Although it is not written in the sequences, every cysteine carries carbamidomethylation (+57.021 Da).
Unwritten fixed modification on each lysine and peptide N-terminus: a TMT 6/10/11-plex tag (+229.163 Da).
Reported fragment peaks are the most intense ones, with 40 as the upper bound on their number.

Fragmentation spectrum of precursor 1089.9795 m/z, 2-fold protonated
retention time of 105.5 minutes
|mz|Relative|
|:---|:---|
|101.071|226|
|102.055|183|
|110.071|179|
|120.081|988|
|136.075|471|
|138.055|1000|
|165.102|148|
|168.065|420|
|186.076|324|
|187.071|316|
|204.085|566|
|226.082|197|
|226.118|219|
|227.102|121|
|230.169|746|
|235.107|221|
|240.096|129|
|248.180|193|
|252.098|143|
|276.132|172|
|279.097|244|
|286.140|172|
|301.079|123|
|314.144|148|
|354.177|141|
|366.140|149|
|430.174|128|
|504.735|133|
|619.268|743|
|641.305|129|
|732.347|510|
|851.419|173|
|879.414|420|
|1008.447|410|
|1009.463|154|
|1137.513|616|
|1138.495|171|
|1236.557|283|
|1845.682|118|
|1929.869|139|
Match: NCDLFEEVGEYDFQNA
Certainty: 85%
Modifications: only the fixed ones | Chemical formula: C92[13C]4H136N21[15N]O34S | Monoisotopic mass: 2177.9415 Da | Error: +1.4 ppm | Share of listed intensity explained: 52% | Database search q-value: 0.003 | Source protein: Albumin (ALB, P35747) | Protein positions: 414-429 | Species: Equus caballus | Neutral mass: 2177.944 Da | Order not fixed by the main ion series: N1-D3, G9-A16
Fragment annotation:
120.08,Imm-F
230.17,tag ion
619.27,b3
1137.51,b7
732.35,b4
136.08,Imm-Y
879.41,b5
1008.45,b6
187.07,y2-NH3
1236.56,b8
101.07,Imm-Q
102.06,Imm-E
851.42,a5
314.14,y3-H2O

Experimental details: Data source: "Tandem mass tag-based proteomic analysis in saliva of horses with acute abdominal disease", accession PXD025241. organism=Equus caballus. Saliva collected by Salivette; acetone precipitation, DTT reduction, iodoacetamide alkylation, trypsin digestion, TMT 6-plex labelling with pooled internal standard; nano-LC (UltiMate 3000 RSLCnano) with Q Exactive Plus MS/MS. Conditions of this sample: material: saliva; mixed conditions: acute abdominal disease and healthy horses with pooled internal standard. The digest was prepared with trypsin. These spectra were measured on Q Exactive Plus.